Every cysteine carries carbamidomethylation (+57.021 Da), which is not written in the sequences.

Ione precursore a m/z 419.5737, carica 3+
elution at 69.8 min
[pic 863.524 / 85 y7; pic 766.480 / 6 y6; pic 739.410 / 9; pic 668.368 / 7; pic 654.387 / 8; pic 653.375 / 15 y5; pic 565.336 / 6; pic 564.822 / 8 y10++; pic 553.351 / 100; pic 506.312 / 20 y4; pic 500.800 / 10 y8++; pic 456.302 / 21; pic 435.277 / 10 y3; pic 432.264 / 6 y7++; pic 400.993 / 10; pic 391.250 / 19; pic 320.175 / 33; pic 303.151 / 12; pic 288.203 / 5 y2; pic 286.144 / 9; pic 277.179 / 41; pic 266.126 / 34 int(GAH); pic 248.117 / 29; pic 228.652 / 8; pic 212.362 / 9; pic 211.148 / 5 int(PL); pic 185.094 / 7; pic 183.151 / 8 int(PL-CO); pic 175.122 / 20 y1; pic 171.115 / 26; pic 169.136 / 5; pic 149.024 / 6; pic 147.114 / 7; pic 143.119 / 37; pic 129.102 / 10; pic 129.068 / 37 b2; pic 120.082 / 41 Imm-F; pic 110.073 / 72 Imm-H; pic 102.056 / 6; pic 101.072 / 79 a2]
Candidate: GAGAHPLFAFLR, 99%
Mods: none | Theoretical neutral mass: 1255.6826 Da | Precursor mass error: +13.3 ppm | Matched intensity: 52% | Species: Homo sapiens | Neutral mass: 1255.699 Da

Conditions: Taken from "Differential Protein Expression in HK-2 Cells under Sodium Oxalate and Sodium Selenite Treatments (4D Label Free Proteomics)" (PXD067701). Sampled organism(s): Homo sapiens. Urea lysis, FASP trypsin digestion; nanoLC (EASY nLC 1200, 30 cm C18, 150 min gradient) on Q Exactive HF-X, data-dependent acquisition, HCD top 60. Conditions of this sample: strain: HK-2; material: cells. The peptides come from proteins digested with trypsin. Fragmentation = HCD.